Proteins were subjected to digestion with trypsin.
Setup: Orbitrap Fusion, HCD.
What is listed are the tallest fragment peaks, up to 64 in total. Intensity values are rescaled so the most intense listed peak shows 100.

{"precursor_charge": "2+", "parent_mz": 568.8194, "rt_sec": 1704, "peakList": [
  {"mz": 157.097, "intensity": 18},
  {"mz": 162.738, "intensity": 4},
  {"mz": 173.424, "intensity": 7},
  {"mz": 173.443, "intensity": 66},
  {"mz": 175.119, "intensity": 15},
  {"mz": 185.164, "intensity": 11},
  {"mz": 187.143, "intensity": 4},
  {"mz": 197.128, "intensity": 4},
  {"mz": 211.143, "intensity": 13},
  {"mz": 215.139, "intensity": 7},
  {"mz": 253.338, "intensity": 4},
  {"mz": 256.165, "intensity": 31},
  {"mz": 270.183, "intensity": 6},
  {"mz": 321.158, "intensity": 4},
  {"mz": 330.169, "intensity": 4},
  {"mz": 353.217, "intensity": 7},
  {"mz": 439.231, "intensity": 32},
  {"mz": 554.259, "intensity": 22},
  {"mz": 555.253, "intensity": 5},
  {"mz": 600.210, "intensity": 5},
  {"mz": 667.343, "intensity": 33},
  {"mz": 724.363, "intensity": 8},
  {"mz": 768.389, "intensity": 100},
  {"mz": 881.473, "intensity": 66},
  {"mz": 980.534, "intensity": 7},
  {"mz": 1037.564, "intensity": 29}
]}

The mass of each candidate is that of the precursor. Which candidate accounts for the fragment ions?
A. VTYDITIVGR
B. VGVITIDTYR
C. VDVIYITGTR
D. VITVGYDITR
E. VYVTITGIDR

(B)

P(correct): 0.99
Ions assigned: 157.10: b2, 175.12: y1, 187.14: internal IT-CO, 197.13: internal IT-H2O, 215.14: internal IT, 256.17: b3, 270.18: internal GVI, 321.16: y2-NH3, 439.23: y3, 554.26: y4, 667.34: y5, 768.39: y6, 881.47: y7, 980.53: y8, 1037.56: y9